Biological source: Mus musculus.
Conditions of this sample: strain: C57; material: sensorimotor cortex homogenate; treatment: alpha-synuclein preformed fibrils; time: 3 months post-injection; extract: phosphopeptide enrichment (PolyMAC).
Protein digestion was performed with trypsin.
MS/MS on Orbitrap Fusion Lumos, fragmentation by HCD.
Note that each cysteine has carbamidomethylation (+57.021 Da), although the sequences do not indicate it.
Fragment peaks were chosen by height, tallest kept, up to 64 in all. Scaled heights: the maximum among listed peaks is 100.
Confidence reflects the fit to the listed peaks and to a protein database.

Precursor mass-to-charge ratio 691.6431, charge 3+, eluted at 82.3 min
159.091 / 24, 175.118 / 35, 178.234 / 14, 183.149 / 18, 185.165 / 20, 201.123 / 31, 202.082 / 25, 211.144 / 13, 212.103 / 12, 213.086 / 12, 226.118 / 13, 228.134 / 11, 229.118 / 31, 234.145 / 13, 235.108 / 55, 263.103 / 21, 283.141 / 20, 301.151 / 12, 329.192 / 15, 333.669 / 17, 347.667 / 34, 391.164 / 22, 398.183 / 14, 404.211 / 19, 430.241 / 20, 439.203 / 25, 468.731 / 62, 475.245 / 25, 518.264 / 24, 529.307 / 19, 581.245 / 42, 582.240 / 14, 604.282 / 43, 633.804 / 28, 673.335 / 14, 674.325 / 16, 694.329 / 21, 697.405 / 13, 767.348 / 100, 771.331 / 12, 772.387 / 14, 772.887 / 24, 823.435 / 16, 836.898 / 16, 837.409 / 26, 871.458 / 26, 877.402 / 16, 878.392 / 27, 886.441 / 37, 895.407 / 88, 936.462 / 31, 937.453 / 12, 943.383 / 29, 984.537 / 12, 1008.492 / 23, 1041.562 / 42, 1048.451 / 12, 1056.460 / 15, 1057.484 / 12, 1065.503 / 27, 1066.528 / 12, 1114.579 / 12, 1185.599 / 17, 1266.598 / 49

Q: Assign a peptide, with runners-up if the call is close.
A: DFQWTDNTGLQYENWR
Conf.: 0.99

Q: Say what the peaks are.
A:
immonium W: 159.091
y1: 175.118
a2: 235.108
b2: 263.103
b3: 391.164
y6-H2O++: 439.203
y3: 475.245
y4: 604.282
y5: 767.348
y6-H2O: 877.402
y6-NH3: 878.392
y6: 895.407
y7: 1008.492
y8: 1065.503